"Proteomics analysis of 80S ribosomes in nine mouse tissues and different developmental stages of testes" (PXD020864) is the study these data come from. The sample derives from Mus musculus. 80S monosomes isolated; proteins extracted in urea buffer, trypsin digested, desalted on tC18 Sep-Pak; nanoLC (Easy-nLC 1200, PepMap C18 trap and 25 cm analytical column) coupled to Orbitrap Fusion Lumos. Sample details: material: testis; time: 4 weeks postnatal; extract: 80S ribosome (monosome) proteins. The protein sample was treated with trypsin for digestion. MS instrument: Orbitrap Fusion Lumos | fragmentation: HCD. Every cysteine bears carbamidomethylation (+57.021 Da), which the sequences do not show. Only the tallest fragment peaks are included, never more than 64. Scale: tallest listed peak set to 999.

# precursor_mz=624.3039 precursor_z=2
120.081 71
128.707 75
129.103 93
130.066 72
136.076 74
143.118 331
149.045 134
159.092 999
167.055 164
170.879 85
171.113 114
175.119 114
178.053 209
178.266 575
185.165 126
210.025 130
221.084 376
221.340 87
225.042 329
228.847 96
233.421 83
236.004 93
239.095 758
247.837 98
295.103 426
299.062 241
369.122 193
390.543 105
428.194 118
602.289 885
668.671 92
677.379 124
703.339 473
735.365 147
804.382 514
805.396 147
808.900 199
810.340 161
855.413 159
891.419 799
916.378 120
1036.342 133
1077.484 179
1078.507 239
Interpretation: GIWSTTPSNER - confident
PTMs: none | Formula: C53H82N16O19 | Error: -0.8 ppm | Explained intensity: 41% | Bonds covered: 6 of 10 | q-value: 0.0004 | From protein: 3'-5' RNA helicase YTHDC2 (Ythdc2, B2RR83) | Position in protein: 1323-1333 | Observed mass: 1246.593 Da | Residues the ladder does not order: G1-I2, P7-E10
Annotated peaks:
  159.09 immonium W
  602.29 y5
  891.42 y8
  804.38 y7
  703.34 y6
  143.12 a2
  1077.48 y9
  171.11 b2
  175.12 y1